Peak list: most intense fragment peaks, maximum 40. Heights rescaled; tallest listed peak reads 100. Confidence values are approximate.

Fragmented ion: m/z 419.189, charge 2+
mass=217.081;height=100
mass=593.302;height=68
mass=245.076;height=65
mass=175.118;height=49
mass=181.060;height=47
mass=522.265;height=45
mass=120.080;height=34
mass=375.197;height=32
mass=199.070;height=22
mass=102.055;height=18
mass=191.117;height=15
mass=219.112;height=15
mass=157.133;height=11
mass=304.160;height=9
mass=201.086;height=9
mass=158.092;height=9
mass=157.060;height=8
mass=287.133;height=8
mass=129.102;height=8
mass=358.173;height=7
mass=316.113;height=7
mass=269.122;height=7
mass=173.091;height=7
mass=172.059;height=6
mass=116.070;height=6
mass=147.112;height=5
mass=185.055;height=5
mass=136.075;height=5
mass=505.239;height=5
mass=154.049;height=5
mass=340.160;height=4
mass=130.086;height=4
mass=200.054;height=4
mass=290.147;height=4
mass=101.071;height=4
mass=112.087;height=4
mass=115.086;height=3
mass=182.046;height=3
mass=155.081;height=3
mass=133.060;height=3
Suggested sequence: DEAFAER
ID confidence: 99%
Formula: C35H52N10O14; Theoretical neutral mass: 836.3664 Da; Bond coverage: 5 of 6; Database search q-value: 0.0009; Observed mass: 836.363 Da; Order not shown by the fragments: D1-E2
Matched peaks:
mass=217.081;height=100 a2
mass=593.302;height=68 y5
mass=245.076;height=65 b2
mass=175.118;height=49 y1
mass=181.060;height=47 unassigned
mass=522.265;height=45 y4
mass=120.080;height=34 F immonium
mass=375.197;height=32 y3
mass=199.070;height=22 unassigned
mass=102.055;height=18 E immonium
mass=191.117;height=15 AF-CO internal
mass=219.112;height=15 AF internal
mass=157.133;height=11 unassigned
mass=304.160;height=9 y2
mass=201.086;height=9 EA internal
mass=158.092;height=9 y1-NH3
mass=157.060;height=8 unassigned
mass=287.133;height=8 y2-NH3
mass=129.102;height=8 unassigned
mass=358.173;height=7 y3-NH3
mass=316.113;height=7 b3
mass=269.122;height=7 unassigned
mass=173.091;height=7 EA-CO internal
mass=172.059;height=6 unassigned
mass=116.070;height=6 unassigned
mass=147.112;height=5 unassigned
mass=185.055;height=5 unassigned
mass=136.075;height=5 unassigned
mass=505.239;height=5 y4-NH3
mass=154.049;height=5 unassigned
mass=340.160;height=4 unassigned
mass=130.086;height=4 unassigned
mass=200.054;height=4 unassigned
mass=290.147;height=4 AFA internal
mass=101.071;height=4 unassigned
mass=112.087;height=4 R-NH3 immonium
mass=115.086;height=3 unassigned
mass=182.046;height=3 unassigned
mass=155.081;height=3 unassigned
mass=133.060;height=3 unassigned

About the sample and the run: Enzymatic digestion was performed using trypsin. MS instrument: Q Exactive HF | fragmentation: HCD.